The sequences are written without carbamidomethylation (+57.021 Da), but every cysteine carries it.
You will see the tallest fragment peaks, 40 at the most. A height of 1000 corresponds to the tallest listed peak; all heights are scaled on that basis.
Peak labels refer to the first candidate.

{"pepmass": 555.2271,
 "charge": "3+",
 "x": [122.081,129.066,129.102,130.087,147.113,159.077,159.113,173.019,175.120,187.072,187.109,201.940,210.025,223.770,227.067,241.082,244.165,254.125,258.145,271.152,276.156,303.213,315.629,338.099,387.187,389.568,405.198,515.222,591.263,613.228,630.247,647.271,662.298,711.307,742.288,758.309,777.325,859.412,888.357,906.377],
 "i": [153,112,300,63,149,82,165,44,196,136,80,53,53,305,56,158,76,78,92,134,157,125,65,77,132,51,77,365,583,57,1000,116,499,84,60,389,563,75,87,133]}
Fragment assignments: 147.113 y1+ | 276.156 y2+ | 405.198 y3+ | 591.263 y5+ | 662.298 y6+ | 777.325 y7+ | 906.377 y8+ | 271.152 b2+ | 515.222 b4+ | 630.247 b5+ | 315.629 b5++ | 758.309 b6+ | 129.102 y1-H2O+ | 130.087 y1-NH3+ | 258.145 y2-H2O+ | 387.187 y3-H2O+ | 888.357 y8-H2O+ | 254.125 b2-NH3+ | 613.228 b5-NH3+ | 129.066 internal AG | 159.077 internal DA-CO | 187.072 internal DA
What it could be:
- NRDEDQEDAGEEEK | almost certain, 99%
Theoretical neutral mass: 1662.6605 Da
Intensity explained: 73%
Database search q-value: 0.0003
Measured neutral mass: 1662.659 Da
Order taken from the database: N1-R2, D3-E4, G10-E11

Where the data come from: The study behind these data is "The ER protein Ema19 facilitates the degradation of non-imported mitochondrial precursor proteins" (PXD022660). Organisms in this study: Chlamydomonas reinhardtii and Saccharomyces cerevisiae. Recorded for this sample: material: cell lysate; medium: full medium with 2% glucose; extract: GFP-Trap co-immunoprecipitation, on-bead tryptic digest. The protein sample was treated with trypsin for digestion. The measurements were made on Q Exactive HF. Processing: isotope clusters collapsed and converted to charge 1; other peaks left as measured.